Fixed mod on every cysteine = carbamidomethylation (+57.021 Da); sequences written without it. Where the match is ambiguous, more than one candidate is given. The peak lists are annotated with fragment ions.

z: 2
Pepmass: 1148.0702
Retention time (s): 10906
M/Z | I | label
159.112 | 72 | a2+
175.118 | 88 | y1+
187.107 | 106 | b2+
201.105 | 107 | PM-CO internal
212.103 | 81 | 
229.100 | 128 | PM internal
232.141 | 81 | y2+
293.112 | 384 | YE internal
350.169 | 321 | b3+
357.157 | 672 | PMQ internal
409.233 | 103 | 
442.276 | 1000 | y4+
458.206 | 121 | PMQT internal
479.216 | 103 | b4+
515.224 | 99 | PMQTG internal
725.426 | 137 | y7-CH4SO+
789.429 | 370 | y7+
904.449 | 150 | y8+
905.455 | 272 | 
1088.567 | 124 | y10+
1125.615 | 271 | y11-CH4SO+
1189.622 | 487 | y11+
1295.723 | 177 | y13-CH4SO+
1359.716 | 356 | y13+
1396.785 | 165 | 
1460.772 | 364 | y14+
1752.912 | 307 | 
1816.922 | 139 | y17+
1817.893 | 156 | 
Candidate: SVYEPMQTGITAIDSM[Oxidation]IPIGR (prob. 99%)
Formula: C99H163N25O33S2; Cleavages seen: 12 of 20; Measured neutral mass: 2294.126 Da; Order not shown by the fragments: S1-V2, P5-Q7, G9-I10, A12-I13, S15-I17, P18-I19

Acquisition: Recorded for this sample: organism: Trichodesmium; material: colonies of mixed morphology; setting: open ocean surface, subtropical Atlantic; extract: SDS protein extract, tryptic digest. Proteolysis: trypsin. Instrument of acquisition: Q Exactive HF.